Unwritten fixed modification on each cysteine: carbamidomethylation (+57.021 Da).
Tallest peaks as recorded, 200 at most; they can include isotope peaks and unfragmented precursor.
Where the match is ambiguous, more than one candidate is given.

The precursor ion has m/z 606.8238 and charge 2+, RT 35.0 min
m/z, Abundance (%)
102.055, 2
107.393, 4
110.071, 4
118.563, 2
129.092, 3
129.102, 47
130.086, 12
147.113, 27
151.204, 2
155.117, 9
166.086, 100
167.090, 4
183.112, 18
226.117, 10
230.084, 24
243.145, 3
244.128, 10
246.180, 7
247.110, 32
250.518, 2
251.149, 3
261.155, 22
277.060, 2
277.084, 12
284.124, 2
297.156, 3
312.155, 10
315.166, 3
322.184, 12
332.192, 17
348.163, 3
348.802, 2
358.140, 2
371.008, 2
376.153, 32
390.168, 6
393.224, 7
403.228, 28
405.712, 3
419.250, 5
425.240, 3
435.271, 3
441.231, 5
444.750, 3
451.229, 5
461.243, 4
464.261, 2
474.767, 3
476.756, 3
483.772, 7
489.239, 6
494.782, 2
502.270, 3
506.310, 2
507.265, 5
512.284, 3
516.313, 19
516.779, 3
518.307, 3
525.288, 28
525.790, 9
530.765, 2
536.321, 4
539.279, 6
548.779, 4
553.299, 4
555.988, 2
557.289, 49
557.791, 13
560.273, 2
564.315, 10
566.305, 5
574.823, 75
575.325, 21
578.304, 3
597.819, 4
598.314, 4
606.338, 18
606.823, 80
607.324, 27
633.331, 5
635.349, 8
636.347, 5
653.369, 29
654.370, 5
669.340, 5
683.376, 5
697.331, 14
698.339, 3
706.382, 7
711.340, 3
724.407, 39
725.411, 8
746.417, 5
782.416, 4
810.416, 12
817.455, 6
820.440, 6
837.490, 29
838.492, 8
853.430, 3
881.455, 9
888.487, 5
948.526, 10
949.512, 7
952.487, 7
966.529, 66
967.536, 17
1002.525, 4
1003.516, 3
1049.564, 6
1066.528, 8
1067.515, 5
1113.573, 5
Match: VM[+15.9949]ELAHIAANK
Reliability: 0.99
Molecular formula: C52H89N15O16S
Theoretical neutral mass: 1211.6332 Da
Error: -0.2 ppm
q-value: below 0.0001
Species: Marchantia polymorpha
Precursor neutral mass: 1211.633 Da
Ions assigned: 102.055 is imm E, 110.071 is imm H, 129.102 is y1-H2O+, 130.086 is y1-NH3+, 147.113 is y1+, 183.112 is b2-CH4SO+, 243.145 is y2-H2O+, 244.128 is y2-NH3+, 247.110 is b2+, 251.149 is internal-HI, 261.155 is y2+, 277.084 is internal-M[+15.9949]E, 312.155 is b3-CH4SO+, 315.166 is y3-NH3+, 322.184 is internal-LAH, 332.192 is y3+, 358.140 is b3-H2O+, 376.153 is b3+, 390.168 is internal-M[+15.9949]EL, 393.224 is internal-AHIA, 403.228 is y4+, 405.712 is b7++, 419.250 is y8++, 425.240 is b4-CH4SO+, 435.271 is internal-LAHI, 441.231 is b8++, 451.229 is internal-ELAH, 461.243 is a4+, 474.767 is y9-H2O++, 483.772 is y9++, 489.239 is b4+, 516.313 is y5+, 525.288 is y10-CH4SO++, 525.790 is y10-CH4SO++ 13C, 548.779 is y10-NH3++, 557.289 is y10++, 557.791 is y10++ 13C, 560.273 is b5+, 574.823 is parent-CH4SO++, 575.325 is parent-CH4SO++ 13C, 597.819 is parent-H2O++, 606.823 is parent++, 607.324 is parent++ 13C, 633.331 is b6-CH4SO+, 653.369 is y6+, 654.370 is y6+ 13C, 669.340 is a6+, 697.331 is b6+, 698.339 is b6+ 13C, 724.407 is y7+, 725.411 is y7+ 13C, 746.417 is b7-CH4SO+, 782.416 is a7+, 810.416 is b7+, 817.455 is b8-CH4SO+, 837.490 is y8+, 838.492 is y8+ 13C, 881.455 is b8+, 888.487 is b9-CH4SO+, 948.526 is y9-H2O+, 949.512 is y9-NH3+, 952.487 is b9+, 966.529 is y9+, 967.536 is y9+ 13C, 1049.564 is y10-CH4SO+, 1066.528 is b10+, 1113.573 is y10+

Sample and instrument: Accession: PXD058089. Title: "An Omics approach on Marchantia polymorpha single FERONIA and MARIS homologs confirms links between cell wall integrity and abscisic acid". The sample originates from Marchantia polymorpha. Sample conditions: run type: fraction series; material: thallus with rhizoids; pooled conditions: Tak-1, Tak-2, Mpfer-1, Mpmri-1; extract: strong cation exchange fractionation; fraction: SCX fraction 8. The digestion used trypsin. Run on Q Exactive Plus, fragmented with HCD.